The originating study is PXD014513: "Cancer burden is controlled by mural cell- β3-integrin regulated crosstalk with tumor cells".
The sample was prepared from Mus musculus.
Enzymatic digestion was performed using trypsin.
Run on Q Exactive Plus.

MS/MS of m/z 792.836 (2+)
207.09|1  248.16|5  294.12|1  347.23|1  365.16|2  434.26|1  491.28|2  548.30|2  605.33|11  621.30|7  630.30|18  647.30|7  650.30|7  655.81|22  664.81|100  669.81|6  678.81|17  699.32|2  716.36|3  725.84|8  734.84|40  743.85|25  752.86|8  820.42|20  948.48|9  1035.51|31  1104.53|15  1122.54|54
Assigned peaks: 248.16 -> y2+ +TK, 347.23 -> y3+ +V, 434.26 -> y4+ +S, 491.28 -> y5+ +G, 548.30 -> y6+ +G, 605.33 -> y7+ +G, 820.42 -> y9+ +SQ, 948.48 -> y10+ +Q, 1035.51 -> y11+ +S, 1122.54 -> y12+ +S, 630.30 -> y13++ +H, 716.36 -> y8-NH3+, 1104.53 -> y12-H2O+, 621.30 -> y13-H2O++, 664.81 -> y14-H3PO4++, 365.16 -> b4-H3PO4+, 743.85 -> p-H3PO4++
Candidates:
#1 ASS(+79.97)HSSQSQGGGSVTK, tentative, 50%
#2 AS(+79.97)SHSSQSQGGGSVTK, tentative, 40%
The doubt is over which residue is modified.
Protein match: Prelamin-A/C (Lmna, P48678)
Location: 402-417
Organism: Mus musculus